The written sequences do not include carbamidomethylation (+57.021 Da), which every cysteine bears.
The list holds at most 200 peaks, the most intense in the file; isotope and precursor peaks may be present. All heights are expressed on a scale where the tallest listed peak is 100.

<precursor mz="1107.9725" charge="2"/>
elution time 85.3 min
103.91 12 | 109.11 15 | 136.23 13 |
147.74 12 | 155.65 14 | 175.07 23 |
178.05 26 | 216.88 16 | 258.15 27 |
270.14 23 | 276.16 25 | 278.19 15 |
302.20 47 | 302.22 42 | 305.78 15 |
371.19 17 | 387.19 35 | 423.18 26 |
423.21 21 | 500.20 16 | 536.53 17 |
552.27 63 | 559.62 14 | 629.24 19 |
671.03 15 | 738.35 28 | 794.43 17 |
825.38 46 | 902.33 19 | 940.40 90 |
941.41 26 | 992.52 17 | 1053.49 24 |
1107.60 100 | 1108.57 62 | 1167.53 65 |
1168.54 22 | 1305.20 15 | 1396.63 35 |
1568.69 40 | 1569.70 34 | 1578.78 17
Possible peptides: {"SSLDDEGDTQNIDSWFEEK": "99%"}
Elemental formula: C93H135N23O40
Theoretical neutral mass: 2213.9237 Da
Precursor error: +3.1 ppm
Intensity explained: 54%
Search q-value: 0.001
Protein's organism: Homo sapiens
Measured neutral mass: 2213.930 Da
Cleavage: one end was not made by the enzyme
Order not fixed by the main ion series: L3-E6, G7-D8, T9-Q10, F16-E17, E18-K19
Ion assignments:
b2	175.07
y2-H2O	258.15
b3-H2O	270.14
y2	276.16
y3-H2O	387.19
b5-H2O	500.20
y4	552.27
b6-H2O	629.24
y5	738.35
y6	825.38
b9-H2O	902.33
y7	940.40
y7 isotope	941.41
y8	1053.49
y9	1167.53
y9 isotope	1168.54
y11	1396.63
y13	1568.69
y13 isotope	1569.70

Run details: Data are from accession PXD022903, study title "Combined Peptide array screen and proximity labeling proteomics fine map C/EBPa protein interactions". The sample was obtained from Homo sapiens. Experimental condition: strain: NB4; material: cells; extract: neutravidin pulldown of biotinylated proteins; method: BioID, label-free DDA, Q Exactive HF-X. Digestion was done with trypsin. Fragmentation | HCD.